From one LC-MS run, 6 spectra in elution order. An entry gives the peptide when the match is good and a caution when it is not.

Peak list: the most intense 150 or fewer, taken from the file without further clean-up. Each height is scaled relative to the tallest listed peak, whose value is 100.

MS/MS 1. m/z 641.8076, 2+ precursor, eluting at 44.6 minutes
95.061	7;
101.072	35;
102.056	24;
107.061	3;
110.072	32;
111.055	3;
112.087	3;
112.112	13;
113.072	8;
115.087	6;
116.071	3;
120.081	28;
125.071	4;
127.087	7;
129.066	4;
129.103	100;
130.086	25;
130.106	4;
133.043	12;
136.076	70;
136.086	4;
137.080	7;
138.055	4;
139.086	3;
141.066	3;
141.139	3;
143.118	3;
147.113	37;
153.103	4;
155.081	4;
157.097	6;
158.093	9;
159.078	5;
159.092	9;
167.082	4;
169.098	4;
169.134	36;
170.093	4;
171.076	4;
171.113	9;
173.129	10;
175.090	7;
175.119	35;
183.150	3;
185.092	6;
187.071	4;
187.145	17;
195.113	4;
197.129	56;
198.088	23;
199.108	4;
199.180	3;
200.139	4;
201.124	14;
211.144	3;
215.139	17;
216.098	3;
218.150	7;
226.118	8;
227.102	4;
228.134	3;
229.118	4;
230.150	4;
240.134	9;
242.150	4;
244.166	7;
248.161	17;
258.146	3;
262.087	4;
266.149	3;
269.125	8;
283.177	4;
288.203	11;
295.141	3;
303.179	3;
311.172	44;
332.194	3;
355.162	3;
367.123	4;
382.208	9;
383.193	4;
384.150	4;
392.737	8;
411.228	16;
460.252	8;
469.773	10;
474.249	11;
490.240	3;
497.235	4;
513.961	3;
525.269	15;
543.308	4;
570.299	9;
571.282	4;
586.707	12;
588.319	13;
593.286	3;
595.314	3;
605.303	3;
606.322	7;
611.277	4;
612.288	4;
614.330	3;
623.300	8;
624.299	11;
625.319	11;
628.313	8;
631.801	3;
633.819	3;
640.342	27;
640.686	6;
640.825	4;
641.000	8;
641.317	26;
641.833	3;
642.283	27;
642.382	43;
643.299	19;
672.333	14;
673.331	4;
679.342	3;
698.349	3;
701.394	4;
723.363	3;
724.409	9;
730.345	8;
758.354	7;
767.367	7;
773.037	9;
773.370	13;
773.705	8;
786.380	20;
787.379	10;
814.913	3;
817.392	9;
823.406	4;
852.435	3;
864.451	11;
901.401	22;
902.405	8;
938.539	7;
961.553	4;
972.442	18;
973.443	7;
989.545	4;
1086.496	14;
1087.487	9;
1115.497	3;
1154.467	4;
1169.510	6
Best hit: (+26.02)-LGNADNFNYTK
Chance of being right: 0.90
Measured neutral mass: 1281.601 Da
Peak identities:
m/z 112.112: a1
m/z 120.081: imm F
m/z 129.103: y1-H2O
m/z 130.086: y1-NH3
m/z 130.106: y1-H2O+i
m/z 136.076: imm Y
m/z 137.080: imm Y+i
m/z 147.113: y1
m/z 169.134: a2
m/z 197.129: b2
m/z 230.150: y2-H2O
m/z 248.161: y2
m/z 283.177: a3
m/z 311.172: b3
m/z 382.208: b4
m/z 411.228: y3
m/z 497.235: b5
m/z 525.269: y4
m/z 611.277: b6
m/z 672.333: y5
m/z 673.331: y5+i
m/z 758.354: b7
m/z 786.380: y6
m/z 787.379: y6+i
m/z 901.401: y7
m/z 902.405: y7+i
m/z 972.442: y8
m/z 973.443: y8+i
m/z 1086.496: y9

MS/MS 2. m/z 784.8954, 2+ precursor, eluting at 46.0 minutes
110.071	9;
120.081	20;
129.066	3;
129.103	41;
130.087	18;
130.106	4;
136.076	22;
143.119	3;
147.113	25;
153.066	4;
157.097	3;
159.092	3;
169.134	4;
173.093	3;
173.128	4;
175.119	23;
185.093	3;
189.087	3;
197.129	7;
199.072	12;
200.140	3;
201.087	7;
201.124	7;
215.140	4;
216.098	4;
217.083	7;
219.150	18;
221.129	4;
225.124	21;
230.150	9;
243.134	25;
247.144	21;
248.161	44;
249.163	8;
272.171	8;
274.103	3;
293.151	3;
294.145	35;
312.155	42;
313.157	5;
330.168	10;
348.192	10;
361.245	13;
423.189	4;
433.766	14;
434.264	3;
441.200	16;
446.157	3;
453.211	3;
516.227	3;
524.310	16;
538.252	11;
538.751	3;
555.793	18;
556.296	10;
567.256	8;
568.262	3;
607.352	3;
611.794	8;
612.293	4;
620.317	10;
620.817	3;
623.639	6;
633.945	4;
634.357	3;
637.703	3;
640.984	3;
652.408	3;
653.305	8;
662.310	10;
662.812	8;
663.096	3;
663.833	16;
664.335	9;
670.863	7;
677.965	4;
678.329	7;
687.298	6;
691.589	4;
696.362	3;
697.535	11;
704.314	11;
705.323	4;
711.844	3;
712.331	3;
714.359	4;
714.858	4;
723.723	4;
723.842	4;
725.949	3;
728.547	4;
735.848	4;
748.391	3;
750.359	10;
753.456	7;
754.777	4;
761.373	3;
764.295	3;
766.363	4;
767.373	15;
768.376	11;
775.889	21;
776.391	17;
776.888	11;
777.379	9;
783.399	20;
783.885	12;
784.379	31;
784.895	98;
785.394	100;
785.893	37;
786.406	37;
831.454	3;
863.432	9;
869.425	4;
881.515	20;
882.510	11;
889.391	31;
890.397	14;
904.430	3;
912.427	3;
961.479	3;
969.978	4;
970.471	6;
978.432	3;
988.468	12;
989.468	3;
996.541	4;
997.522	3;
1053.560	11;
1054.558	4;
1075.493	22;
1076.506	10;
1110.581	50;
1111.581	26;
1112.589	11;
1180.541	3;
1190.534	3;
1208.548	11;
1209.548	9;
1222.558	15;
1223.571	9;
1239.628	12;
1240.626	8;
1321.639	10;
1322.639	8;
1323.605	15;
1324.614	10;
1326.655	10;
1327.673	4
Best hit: (+27.99)-ITSEGGDGATKYITK
Chance of being right: 0.90
Measured neutral mass: 1567.776 Da
Peak identities:
m/z 129.066: int(GA)
m/z 129.103: y1-H2O
m/z 130.087: y1-NH3
m/z 130.106: y1-H2O+i
m/z 136.076: imm Y
m/z 147.113: y1
m/z 173.093: int(AT)
m/z 189.087: int(TS)
m/z 199.072: int(SE-H2O)
m/z 215.140: a2
m/z 217.083: int(SE)
m/z 225.124: b2-H2O
m/z 230.150: y2-H2O
m/z 243.134: b2
m/z 248.161: y2
m/z 249.163: y2+i
m/z 274.103: int(SEG)
m/z 312.155: b3-H2O
m/z 313.157: b3-H2O+i
m/z 330.168: b3
m/z 361.245: y3
m/z 441.200: b4-H2O
m/z 516.227: b5
m/z 524.310: y4
m/z 555.793: y11^2
m/z 556.296: y11^2+i
m/z 611.794: y12-NH3^2
m/z 612.293: y12-NH3^2+i
m/z 620.317: y12^2
m/z 620.817: y12^2+i
m/z 652.408: y5
m/z 663.833: y13^2
m/z 664.335: y13^2+i
m/z 711.844: b14^2
m/z 714.359: y14^2
m/z 714.858: y14^2+i
m/z 753.456: y6
m/z 775.889: precursor-H2O^2
m/z 776.391: precursor-H2O^2+i
m/z 776.888: precursor-H2O^2+2i
m/z 784.895: precursor^2
m/z 785.394: precursor^2+i
m/z 785.893: precursor^2+2i
m/z 881.515: y8
m/z 996.541: y9
m/z 1053.560: y10
m/z 1054.558: y10+i
m/z 1110.581: y11
m/z 1111.581: y11+i
m/z 1112.589: y11+2i
m/z 1190.534: b12-H2O
m/z 1208.548: b12
m/z 1209.548: b12+i
m/z 1239.628: y12
m/z 1240.626: y12+i
m/z 1321.639: b13
m/z 1322.639: b13+i
m/z 1326.655: y13

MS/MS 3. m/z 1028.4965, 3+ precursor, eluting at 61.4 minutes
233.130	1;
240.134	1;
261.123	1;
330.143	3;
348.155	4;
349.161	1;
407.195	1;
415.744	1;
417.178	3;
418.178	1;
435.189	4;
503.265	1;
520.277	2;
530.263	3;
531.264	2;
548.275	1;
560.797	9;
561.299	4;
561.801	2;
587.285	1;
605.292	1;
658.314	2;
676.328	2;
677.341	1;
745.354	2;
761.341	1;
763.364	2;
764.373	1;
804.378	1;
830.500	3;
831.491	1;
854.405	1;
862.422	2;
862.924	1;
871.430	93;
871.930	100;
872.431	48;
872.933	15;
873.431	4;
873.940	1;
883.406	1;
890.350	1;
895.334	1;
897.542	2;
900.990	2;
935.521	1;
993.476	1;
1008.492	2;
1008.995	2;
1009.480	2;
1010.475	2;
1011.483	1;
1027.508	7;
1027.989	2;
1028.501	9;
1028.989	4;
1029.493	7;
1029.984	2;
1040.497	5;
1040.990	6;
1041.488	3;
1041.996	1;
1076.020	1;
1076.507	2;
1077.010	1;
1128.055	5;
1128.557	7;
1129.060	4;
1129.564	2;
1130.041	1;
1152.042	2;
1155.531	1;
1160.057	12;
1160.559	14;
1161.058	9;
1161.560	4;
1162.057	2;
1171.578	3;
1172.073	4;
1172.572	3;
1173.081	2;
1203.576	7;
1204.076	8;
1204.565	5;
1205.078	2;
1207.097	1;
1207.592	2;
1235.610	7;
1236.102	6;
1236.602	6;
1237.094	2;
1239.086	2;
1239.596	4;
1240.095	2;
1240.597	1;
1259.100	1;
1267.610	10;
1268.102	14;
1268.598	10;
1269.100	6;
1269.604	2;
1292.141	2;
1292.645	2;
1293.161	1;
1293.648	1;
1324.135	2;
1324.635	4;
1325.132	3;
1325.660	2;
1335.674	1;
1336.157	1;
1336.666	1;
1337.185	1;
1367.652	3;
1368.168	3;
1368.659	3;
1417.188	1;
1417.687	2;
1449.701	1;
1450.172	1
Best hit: SPYSLGASPAAPAFGGSPASSM(+15.99)EDASEVIRR selected as M+2
Chance of being right: 0.90
Measured neutral mass: 3082.468 Da (M+2 peak)
Peak identities:
m/z 240.134: int(PAA)
m/z 330.143: b3-H2O
m/z 348.155: b3
m/z 349.161: b3+i
m/z 407.195: a4
m/z 415.744: y7^2
m/z 417.178: b4-H2O
m/z 418.178: b4-H2O+i
m/z 435.189: b4
m/z 520.277: a5
m/z 530.263: b5-H2O
m/z 531.264: b5-H2O+i
m/z 548.275: b5
m/z 587.285: b6-H2O
m/z 605.292: b6
m/z 658.314: b7-H2O
m/z 676.328: b7
m/z 745.354: b8-H2O
m/z 763.364: b8
m/z 764.373: b8+i
m/z 830.500: y7
m/z 854.405: y16^2
m/z 1008.492: y20-CH4SO^2
m/z 1008.995: y20-CH4SO^2+i
m/z 1040.497: y20^2
m/z 1076.020: y21^2
m/z 1128.055: y23-CH4SO^2
m/z 1128.557: y23-CH4SO^2+i
m/z 1129.060: y23-CH4SO^2+2i
m/z 1129.564: y23-CH4SO^2+3i
m/z 1160.057: y23^2
m/z 1160.559: y23^2+i
m/z 1161.058: y23^2+2i
m/z 1161.560: y23^2+3i
m/z 1171.578: y24-CH4SO^2
m/z 1172.073: y24-CH4SO^2+i
m/z 1172.572: y24-CH4SO^2+2i
m/z 1173.081: y24-CH4SO^2+3i
m/z 1203.576: y24^2
m/z 1204.076: y24^2+i
m/z 1207.097: y25-CH4SO^2
m/z 1207.592: y25-CH4SO^2+i
m/z 1235.610: y26-CH4SO^2
m/z 1236.102: y26-CH4SO^2+i
m/z 1236.602: y26-CH4SO^2+2i
m/z 1237.094: y26-CH4SO^2+3i
m/z 1239.086: y25^2
m/z 1239.596: y25^2+i
m/z 1240.095: y25^2+2i
m/z 1240.597: y25^2+3i
m/z 1259.100: y26-NH3^2
m/z 1267.610: y26^2
m/z 1268.102: y26^2+i
m/z 1268.598: y26^2+2i
m/z 1269.100: y26^2+3i
m/z 1292.141: y27-CH4SO^2
m/z 1292.645: y27-CH4SO^2+i
m/z 1324.135: y27^2
m/z 1324.635: y27^2+i
m/z 1325.132: y27^2+2i
m/z 1367.652: y28^2

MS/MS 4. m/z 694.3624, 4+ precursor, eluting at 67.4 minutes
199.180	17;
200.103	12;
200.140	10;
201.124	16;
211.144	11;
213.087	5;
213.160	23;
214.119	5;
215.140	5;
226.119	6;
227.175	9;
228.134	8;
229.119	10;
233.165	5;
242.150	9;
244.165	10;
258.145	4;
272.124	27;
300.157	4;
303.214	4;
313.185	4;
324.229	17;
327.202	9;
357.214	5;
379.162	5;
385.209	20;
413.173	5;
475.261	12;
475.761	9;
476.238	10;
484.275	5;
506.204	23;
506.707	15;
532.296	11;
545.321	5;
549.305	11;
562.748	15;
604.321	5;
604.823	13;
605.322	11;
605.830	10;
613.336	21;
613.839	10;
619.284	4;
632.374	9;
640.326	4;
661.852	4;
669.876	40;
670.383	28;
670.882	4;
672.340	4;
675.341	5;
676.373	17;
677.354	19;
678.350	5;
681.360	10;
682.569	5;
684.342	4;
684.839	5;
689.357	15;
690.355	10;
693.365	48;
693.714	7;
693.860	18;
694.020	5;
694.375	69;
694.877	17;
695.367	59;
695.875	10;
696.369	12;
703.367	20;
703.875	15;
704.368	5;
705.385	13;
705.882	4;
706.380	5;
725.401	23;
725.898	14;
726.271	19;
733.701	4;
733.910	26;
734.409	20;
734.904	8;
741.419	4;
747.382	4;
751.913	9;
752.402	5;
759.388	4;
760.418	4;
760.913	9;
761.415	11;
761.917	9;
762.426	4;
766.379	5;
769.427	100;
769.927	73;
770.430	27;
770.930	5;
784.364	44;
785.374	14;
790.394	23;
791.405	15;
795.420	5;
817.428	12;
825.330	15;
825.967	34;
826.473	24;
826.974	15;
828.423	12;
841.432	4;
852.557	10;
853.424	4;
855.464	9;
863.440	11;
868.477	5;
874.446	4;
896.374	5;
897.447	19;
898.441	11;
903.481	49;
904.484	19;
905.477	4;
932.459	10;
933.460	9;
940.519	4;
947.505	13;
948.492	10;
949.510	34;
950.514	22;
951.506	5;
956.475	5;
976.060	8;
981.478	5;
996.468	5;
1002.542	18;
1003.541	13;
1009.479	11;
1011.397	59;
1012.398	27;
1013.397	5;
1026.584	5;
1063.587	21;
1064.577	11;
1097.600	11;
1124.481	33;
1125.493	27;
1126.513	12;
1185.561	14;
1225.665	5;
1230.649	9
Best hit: SNHEEEVADLLAQIQASH(+57.02)ITVERK
Chance of being right: 0.70
Measured neutral mass: 2773.420 Da
Peak identities:
m/z 300.157: int(EVA)
m/z 303.214: y2
m/z 313.185: int(LAQ)
m/z 413.173: b7^2
m/z 506.204: b9^2
m/z 506.707: b9^2+i
m/z 549.305: y9^2
m/z 562.748: b10^2
m/z 604.321: y10-H2O^2
m/z 604.823: y10-NH3^2
m/z 605.322: y10-NH3^2+i
m/z 613.336: y10^2
m/z 613.839: y10^2+i
m/z 619.284: b11^2
m/z 632.374: y5
m/z 669.876: y11^2
m/z 670.383: y11^2+i
m/z 670.882: y11^2+2i
m/z 725.401: y12-NH3^2
m/z 725.898: y12-NH3^2+i
m/z 726.271: b6
m/z 733.910: y12^2
m/z 734.409: y12^2+i
m/z 734.904: y12^2+2i
m/z 760.418: y13-H2O^2
m/z 760.913: y13-NH3^2
m/z 761.415: y13-NH3^2+i
m/z 761.917: y13-NH3^2+2i
m/z 766.379: b14-H2O^2
m/z 769.427: y13^2
m/z 769.927: y13^2+i
m/z 770.430: y13^2+2i
m/z 770.930: y13^2+3i
m/z 825.330: b7
m/z 825.967: y14^2
m/z 826.473: y14^2+i
m/z 826.974: y14^2+2i
m/z 896.374: b8
m/z 1011.397: b9
m/z 1012.398: b9+i
m/z 1013.397: b9+2i
m/z 1026.584: y8
m/z 1097.600: y9
m/z 1124.481: b10
m/z 1125.493: b10+i
m/z 1225.665: y10

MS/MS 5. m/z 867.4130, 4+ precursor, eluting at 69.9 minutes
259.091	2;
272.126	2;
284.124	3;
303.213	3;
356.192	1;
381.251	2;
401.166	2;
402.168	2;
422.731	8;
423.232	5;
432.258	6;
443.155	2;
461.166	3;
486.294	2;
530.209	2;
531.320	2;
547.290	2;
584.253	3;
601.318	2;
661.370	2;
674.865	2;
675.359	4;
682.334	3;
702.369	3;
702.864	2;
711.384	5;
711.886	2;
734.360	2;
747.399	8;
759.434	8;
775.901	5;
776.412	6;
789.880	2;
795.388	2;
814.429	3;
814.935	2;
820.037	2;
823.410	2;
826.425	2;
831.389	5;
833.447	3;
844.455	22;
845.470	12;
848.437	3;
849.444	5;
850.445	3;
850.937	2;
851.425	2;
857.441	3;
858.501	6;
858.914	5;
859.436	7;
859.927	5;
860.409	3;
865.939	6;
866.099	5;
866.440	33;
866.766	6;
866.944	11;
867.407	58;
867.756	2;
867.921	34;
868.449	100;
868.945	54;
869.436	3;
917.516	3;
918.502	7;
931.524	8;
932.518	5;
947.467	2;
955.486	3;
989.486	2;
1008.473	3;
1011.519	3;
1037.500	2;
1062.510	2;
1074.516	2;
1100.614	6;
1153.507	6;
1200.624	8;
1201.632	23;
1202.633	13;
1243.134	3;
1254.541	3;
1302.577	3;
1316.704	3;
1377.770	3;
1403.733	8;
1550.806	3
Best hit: QTLNSTWQGTDLMHNHVLADDDQPSLDSLGR selected as M+2
Chance of being right: 0.60
Measured neutral mass: 3465.623 Da (M+2 peak)
Peak identities:
m/z 422.731: y8^2
m/z 423.232: y8^2+i
m/z 432.258: y4
m/z 547.290: y5
m/z 747.399: y7
m/z 826.425: y8-H2O
m/z 831.389: b7
m/z 844.455: y8
m/z 860.409: y16-H2O^2
m/z 869.436: y16^2
m/z 955.486: y9-NH3
m/z 1074.516: b19^2
m/z 1302.577: b23-NH3^2

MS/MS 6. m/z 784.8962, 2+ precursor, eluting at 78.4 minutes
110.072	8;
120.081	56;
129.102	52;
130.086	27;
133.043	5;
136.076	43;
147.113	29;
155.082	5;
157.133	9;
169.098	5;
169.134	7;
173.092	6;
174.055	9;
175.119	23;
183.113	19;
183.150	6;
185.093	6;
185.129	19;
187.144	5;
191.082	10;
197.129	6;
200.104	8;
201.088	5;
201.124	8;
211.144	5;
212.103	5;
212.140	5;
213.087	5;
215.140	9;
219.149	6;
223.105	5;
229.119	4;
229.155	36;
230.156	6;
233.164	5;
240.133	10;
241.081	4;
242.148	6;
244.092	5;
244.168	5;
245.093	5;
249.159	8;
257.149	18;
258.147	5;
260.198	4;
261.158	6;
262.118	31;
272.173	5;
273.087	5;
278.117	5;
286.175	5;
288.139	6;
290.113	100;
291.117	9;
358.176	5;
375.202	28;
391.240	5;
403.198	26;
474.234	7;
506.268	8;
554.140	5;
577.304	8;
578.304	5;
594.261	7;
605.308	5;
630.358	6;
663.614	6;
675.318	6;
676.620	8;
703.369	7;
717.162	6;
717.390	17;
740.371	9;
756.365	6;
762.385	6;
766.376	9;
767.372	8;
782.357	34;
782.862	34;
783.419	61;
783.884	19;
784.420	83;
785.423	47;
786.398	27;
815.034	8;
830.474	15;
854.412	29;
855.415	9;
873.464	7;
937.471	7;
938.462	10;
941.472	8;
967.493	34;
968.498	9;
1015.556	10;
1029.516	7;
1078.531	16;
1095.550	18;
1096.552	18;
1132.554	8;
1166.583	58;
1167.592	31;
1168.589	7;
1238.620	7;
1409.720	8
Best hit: W(+31.99)AIAQLNYADMLK
Chance of being right: 0.90
Measured neutral mass: 1567.778 Da
Peak identities:
m/z 129.102: y1-H2O
m/z 130.086: y1-NH3
m/z 136.076: imm Y
m/z 147.113: y1
m/z 157.133: int(AI-CO)
m/z 185.129: int(AI)
m/z 191.082: a1
m/z 200.104: int(AQ)
m/z 242.148: int(QL)
m/z 260.198: y2
m/z 262.118: a2
m/z 290.113: b2
m/z 291.117: b2+i
m/z 375.202: a3
m/z 391.240: y3
m/z 403.198: b3
m/z 474.234: b4
m/z 506.268: y4
m/z 577.304: y5
m/z 578.304: y5+i
m/z 740.371: y6
m/z 854.412: y7
m/z 855.415: y7+i
m/z 967.493: y8
m/z 968.498: y8+i
m/z 1078.531: y9-NH3
m/z 1095.550: y9
m/z 1096.552: y9+i
m/z 1166.583: y10
m/z 1167.592: y10+i
m/z 1168.589: y10+2i

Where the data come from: Organisms in this study: Homo sapiens and Mus musculus. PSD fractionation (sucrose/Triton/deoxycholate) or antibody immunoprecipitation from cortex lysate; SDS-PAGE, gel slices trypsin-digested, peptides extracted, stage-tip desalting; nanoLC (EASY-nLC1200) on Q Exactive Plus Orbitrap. Sample conditions: strain: hiPSC-derived induced neurons; material: induced neurons; time: 3 weeks; extract: postsynaptic density fraction. Proteins were digested with trypsin. These are HCD spectra.